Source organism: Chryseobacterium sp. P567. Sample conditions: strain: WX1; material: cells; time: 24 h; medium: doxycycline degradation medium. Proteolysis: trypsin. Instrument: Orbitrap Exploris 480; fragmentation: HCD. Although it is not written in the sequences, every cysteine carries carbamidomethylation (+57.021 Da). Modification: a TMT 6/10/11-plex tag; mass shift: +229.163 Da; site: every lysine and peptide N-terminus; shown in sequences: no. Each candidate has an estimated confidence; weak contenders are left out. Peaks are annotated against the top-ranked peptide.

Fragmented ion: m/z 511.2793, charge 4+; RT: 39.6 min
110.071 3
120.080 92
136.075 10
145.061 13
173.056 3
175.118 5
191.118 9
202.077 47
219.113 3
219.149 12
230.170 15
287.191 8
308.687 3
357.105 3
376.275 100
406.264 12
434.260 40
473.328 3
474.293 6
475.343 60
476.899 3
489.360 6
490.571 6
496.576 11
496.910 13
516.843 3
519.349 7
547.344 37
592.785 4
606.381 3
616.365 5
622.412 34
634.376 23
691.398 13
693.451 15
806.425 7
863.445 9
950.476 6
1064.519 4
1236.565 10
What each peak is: 376.275 is y1, 475.343 is y2, 622.412 is y3, 693.451 is y4, 287.191 is b1, 434.260 is b2, 547.344 is b3, 634.376 is b4, 691.398 is b5, 806.425 is b6, 863.445 is b7, 950.476 is b8, 1064.519 is b9, 1236.565 is b11, 616.365 is b4-H2O, 406.264 is a2, 519.349 is a3, 606.381 is a4, 145.061 is internal SG, 173.056 is internal GN[+0.9840], 191.118 is internal AF-CO, 219.113 is internal AF, 120.080 is imm(F), 230.170 is tag ion
Peptide matches: {"GFLSGN[+0.9840]GSNN[+0.9840]GLAFVK": 0.95}
Modifications: deamidation on N6 and deamidation on N10
Chemical formula: C86[13C]8H146N20[15N]2O28
Precursor mass error: -0.2 ppm
Bonds covered: 14 of 15
Observed mass: 2041.088 Da
Order not shown by the fragments: N10-G11